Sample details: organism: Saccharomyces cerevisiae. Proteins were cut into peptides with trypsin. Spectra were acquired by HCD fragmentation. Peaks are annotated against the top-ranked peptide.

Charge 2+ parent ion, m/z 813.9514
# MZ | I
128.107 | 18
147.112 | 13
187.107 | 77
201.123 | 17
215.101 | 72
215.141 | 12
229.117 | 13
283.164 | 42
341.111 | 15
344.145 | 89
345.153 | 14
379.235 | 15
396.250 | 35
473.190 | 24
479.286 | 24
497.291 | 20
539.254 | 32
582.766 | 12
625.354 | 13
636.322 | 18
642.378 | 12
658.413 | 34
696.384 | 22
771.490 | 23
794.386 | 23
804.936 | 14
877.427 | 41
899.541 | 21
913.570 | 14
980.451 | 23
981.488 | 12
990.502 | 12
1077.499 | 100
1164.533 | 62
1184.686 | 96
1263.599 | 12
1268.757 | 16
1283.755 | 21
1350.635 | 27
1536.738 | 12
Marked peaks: y(1) 147.112 | y(6) 658.413 | y(7) 771.490 | y(8) 899.541 | y(11) 1184.686 | y(12) 1283.755 | y(12)^2+ 642.378 | b(2) 215.101 | b(3) 344.145 | a(2) 187.107 | prec-H2O^2+ 804.936 | internal VE-CO 201.123 | internal VE 229.117
Best match: DVEVN(+0.98)GLQIALDLVK (98%)
Modified residues: deamidation on N5
Chemical formula: C72H123N17O25
Calculated monoisotopic mass: 1625.8876 Da
Precursor error: +0.4 ppm
Share of listed intensity explained: 43%
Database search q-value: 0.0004
Measured neutral mass: 1625.888 Da
Residues whose order the peaks leave open: D1-V2, N5-L7, A10-V14